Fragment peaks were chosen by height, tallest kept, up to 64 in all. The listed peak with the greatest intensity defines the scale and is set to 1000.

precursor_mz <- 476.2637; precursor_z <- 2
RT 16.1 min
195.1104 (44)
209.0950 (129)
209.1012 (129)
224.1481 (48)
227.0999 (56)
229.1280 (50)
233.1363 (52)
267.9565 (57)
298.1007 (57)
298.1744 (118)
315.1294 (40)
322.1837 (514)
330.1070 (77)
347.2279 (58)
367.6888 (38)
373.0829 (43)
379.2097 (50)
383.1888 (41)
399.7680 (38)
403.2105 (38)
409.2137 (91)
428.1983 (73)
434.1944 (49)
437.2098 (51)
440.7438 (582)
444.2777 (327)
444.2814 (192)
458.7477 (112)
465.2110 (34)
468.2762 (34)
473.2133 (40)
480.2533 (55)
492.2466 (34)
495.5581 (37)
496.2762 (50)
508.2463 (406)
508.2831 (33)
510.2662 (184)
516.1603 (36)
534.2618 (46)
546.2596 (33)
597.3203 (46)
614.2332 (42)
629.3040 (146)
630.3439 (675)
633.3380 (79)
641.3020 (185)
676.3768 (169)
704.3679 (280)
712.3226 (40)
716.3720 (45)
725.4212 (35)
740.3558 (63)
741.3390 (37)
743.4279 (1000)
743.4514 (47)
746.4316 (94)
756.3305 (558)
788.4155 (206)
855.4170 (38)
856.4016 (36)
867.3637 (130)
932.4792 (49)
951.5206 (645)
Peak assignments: 209.10 [b2], 227.10 [int EP], 298.17 [int PVT], 322.18 [b3], 347.23 [y3], 379.21 [b4], 383.19 [int GEPV], 403.21 [b8++], 437.21 [int HLGE], 440.74 [y8++], 444.28 [y4], 480.25 [a5], 508.25 [b5], 630.34 [y6], 676.38 [a7], 704.37 [b7], 725.42 [y7-H2O], 743.43 [y7], 951.52 [precursor]
Sequence: AHLGEPVTK 0.99
PTMs: none
Calculated mass: 950.5185 Da
Intensity explained: 58%
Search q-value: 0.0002
Source protein: Chaperone protein DnaK (dnaK, P20442)
Residues: 129-137
Peptide ends: one end was not made by the enzyme
Stretches of unproven order: none

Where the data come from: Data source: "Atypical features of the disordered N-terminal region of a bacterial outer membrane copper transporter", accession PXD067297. Organism of origin: Caulobacter vibrioides NA1000. The protein sample was treated with trypsin for digestion. Data acquired on timsTOF Pro.